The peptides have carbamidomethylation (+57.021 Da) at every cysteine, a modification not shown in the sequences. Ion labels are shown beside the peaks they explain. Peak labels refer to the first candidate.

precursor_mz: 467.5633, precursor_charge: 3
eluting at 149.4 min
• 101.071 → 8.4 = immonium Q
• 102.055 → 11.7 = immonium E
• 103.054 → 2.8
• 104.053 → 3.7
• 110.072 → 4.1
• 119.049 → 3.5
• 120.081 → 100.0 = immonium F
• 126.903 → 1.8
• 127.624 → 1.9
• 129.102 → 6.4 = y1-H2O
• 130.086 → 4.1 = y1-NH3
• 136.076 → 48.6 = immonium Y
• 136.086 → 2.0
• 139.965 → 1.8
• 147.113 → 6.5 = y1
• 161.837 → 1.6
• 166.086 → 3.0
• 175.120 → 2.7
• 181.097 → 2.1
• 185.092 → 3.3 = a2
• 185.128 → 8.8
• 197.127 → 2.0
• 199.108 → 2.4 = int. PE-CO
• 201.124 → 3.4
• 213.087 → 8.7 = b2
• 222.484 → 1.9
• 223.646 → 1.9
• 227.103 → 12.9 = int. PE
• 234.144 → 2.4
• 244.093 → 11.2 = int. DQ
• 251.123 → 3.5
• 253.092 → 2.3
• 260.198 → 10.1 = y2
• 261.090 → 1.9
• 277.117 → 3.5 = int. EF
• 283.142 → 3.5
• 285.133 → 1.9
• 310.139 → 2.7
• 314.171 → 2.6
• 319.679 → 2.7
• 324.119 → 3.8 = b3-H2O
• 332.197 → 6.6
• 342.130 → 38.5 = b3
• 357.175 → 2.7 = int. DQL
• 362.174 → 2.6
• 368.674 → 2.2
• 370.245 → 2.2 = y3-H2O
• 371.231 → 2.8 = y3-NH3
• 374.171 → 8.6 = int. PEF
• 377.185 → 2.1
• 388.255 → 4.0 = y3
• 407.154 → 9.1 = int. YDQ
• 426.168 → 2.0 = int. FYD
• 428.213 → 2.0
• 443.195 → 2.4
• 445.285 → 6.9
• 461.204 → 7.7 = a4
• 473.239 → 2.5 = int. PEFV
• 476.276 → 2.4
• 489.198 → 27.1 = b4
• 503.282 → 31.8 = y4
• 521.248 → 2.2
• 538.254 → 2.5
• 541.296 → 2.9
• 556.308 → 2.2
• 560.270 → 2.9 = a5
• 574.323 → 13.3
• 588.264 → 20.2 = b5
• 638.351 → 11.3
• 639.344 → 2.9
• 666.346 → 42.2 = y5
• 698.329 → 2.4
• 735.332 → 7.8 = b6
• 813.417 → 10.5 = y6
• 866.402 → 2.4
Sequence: DPEFVFYDQLK
Conf.: very strong, 99%
PTMs: none; Theoretical neutral mass: 1399.6660 Da; Cleavages seen: 9 of 10; Source protein: BOS complex subunit NCLN (NCLN, Q969V3); Species: Homo sapiens; Neutral mass: 1399.668 Da

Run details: The sample comes from Homo sapiens. The sample: material: prostate tissue, FFPE radical prostatectomy; extract: whole cell protein extract, FASP digest; method: super-SILAC spike-in, SAX fractionation, Q Exactive. Protein digestion was performed with trypsin. Acquired with HCD fragmentation.